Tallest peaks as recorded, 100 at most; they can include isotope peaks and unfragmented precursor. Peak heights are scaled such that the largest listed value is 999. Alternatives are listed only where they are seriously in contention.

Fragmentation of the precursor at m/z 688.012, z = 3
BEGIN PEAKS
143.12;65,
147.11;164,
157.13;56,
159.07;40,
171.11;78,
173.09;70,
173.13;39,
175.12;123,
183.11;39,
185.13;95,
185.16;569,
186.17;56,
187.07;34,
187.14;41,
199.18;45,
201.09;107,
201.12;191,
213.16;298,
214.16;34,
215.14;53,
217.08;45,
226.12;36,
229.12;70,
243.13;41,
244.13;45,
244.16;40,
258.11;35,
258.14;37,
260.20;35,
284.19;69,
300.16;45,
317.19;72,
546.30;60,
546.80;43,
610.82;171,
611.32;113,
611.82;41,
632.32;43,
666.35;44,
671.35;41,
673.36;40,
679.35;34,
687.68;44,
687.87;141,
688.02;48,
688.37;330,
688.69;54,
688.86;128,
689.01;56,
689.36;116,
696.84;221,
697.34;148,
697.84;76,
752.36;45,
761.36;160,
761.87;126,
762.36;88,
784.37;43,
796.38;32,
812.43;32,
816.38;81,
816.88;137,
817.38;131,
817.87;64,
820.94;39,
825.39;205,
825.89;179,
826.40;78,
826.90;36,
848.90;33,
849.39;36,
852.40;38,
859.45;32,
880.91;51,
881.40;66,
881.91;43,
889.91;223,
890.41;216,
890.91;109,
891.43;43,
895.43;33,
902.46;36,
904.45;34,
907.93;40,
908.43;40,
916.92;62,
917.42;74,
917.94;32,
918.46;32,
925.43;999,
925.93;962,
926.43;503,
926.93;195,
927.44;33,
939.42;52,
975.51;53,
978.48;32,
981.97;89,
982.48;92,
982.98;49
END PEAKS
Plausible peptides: {"VIAEQEGDEVYRQVEAAR": "99%"}
Mods: none
Chemical formula: C87H140N26O32
Theoretical neutral mass: 2061.0127 Da
Intensity explained: 74%
Bond coverage: 11 of 17
Precursor neutral mass: 2061.014 Da
Order taken from the database: G7-D8, V10-R12, Q13-E15
Peak assignments: y1 (175.12); y3 (317.19); y6 (673.36); y9 2+ (546.30); y10 2+ (610.82); y12 2+ (696.84); y13 2+ (761.36); y14 2+ (825.39); y15 2+ (889.91); y16 2+ (925.43); y17 2+ (981.97); b2 (213.16); b3 (284.19); y7-NH3 (812.43); y13-H2O 2+ (752.36); y14-H2O 2+ (816.38); y14-NH3 2+ (816.88); y15-H2O 2+ (880.91); y15-NH3 2+ (881.40); y16-NH3 2+ (916.92); a2 (185.16); int(IA-CO) (157.13); int(EG-CO) (159.07); int(AE-CO) (173.09); int(IA) (185.13); int(EG) (187.07); int(AE) (201.09); int(EV-CO) (201.12); int(EV) (229.12); int(EQ) (258.11); int(VEA) (300.16); a2 iso1 (186.17); b2 iso1 (214.16); y9 2+ iso1 (546.80); y10 2+ iso1 (611.32); y10 2+ iso2 (611.82); y12 2+ iso1 (697.34); y13 2+ iso1 (761.87); y13 2+ iso2 (762.36); y14-NH3 2+ iso1 (817.38); y14-NH3 2+ iso2 (817.87); y14 2+ iso1 (825.89); y14 2+ iso2 (826.40); y14 2+ iso3 (826.90); y15 2+ iso1 (890.41); y15 2+ iso2 (890.91); y16-NH3 2+ iso1 (917.42); y16 2+ iso1 (925.93); y16 2+ iso2 (926.43); y16 2+ iso3 (926.93); y17 2+ iso1 (982.48); y17 2+ iso2 (982.98)

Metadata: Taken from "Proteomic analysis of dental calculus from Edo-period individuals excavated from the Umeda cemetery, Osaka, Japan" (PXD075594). Conditions of this sample: organism: Homo sapiens; material: dental calculus (archaeological). The digestion used trypsin. Mass spectrometer Q Exactive Plus, fragmentation HCD.